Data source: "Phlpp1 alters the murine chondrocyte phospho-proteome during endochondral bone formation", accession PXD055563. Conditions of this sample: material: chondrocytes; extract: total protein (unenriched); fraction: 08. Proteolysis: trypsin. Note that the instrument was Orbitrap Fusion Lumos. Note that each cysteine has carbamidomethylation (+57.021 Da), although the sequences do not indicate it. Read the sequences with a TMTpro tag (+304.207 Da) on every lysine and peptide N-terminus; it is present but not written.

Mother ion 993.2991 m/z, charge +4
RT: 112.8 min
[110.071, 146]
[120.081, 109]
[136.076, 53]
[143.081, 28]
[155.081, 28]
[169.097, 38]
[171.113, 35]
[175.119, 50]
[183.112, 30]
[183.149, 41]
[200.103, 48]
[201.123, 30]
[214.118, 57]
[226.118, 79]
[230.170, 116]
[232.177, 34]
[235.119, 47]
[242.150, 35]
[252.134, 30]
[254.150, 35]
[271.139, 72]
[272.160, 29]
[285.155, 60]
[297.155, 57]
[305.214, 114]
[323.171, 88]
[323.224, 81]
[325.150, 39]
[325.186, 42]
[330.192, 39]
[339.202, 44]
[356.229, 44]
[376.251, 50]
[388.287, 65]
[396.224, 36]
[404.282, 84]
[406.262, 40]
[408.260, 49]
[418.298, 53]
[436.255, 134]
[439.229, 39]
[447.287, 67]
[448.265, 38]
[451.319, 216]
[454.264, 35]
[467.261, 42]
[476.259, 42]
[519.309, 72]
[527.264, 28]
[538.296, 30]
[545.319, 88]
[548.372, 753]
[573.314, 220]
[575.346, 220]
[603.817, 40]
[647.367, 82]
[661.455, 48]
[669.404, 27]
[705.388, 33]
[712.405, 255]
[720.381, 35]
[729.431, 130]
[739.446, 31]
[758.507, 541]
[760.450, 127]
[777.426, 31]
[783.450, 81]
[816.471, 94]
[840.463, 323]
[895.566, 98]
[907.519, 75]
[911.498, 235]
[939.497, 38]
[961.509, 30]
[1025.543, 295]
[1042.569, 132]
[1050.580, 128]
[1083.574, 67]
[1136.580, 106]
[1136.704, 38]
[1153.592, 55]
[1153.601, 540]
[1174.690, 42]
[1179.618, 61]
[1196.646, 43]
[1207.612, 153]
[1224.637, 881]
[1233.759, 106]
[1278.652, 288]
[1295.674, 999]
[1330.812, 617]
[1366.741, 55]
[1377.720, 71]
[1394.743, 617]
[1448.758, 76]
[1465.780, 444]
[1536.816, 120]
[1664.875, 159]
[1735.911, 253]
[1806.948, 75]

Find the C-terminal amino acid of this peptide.
Lysine (K)

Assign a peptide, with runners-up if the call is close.
* AAQHQANQAAVAAQAAAAAATVMAFPPGALHPLPK (confident, 99%)

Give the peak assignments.
Imm-H 110.07
Imm-F 120.08
internal AA 143.08
internal PG 155.08
internal AV 171.11
internal TV-H2O 183.11
internal AQ 200.10
internal TV 201.12
internal AAA 214.12
internal PGA 226.12
internal HP 235.12
internal AAV 242.15
internal PPG 252.13
internal ATV-H2O 254.15
internal QAA 271.14
internal ATV 272.16
internal AAAA 285.16
cleaved tag 305.21
internal PPGA 323.17
internal PGAL 339.20
b(1) 376.25
internal PPGAL 436.26
b(2) 447.29
y(1) 451.32
internal PGALH 476.26
y(2) 548.37
internal PPGALH 573.31
b(3) 575.35
b(9)-H2O²⁺ 603.82
y(3) 661.46
b(4) 712.41
y(11)²⁺ 739.45
y(4) 758.51
b(5) 840.46
y(5) 895.57
b(6) 911.50
b(17)²⁺ 939.50
b(7) 1025.54
b(8)-NH3 1136.58
y(8) 1136.70
b(8) 1153.60
a(9) 1196.65
b(9)-NH3 1207.61
b(9) 1224.64
y(9) 1233.76
b(10)-NH3 1278.65
b(10) 1295.67
y(10) 1330.81
a(11) 1366.74
b(11)-NH3 1377.72
b(11) 1394.74
b(12)-NH3 1448.76
b(12) 1465.78
b(13) 1536.82
b(14) 1664.88
b(15) 1735.91
b(16) 1806.95